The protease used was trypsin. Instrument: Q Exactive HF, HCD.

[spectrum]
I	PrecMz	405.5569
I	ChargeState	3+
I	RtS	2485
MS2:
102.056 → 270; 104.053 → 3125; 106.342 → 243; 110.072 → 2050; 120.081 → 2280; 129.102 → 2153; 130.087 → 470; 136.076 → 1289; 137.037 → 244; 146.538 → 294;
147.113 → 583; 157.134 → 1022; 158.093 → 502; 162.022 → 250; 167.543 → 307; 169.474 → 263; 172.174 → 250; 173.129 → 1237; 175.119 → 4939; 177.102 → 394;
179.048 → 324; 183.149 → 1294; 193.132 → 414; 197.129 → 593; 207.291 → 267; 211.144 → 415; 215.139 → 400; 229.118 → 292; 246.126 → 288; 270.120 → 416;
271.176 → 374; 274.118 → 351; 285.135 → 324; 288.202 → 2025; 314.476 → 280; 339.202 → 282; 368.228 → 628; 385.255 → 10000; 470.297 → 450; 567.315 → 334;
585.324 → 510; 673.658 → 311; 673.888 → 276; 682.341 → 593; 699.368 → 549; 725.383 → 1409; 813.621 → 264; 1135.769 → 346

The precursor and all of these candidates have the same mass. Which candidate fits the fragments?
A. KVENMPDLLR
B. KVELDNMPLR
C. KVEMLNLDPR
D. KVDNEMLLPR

B. Ion matches (b and y): 2 for A, 7 for B, 1 for C and 3 for D.

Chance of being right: 99%
What each peak is:
102.056: immonium E
104.053: immonium M
158.093: y1-NH3
175.119: y1
193.132: y3^2
211.144: b2-NH3
229.118: int VE
271.176: y2-NH3
288.202: y2
339.202: b3-H2O
368.228: y3-NH3
385.255: y3
470.297: b4
567.315: b5-H2O
585.324: b5
682.341: b6-NH3
699.368: b6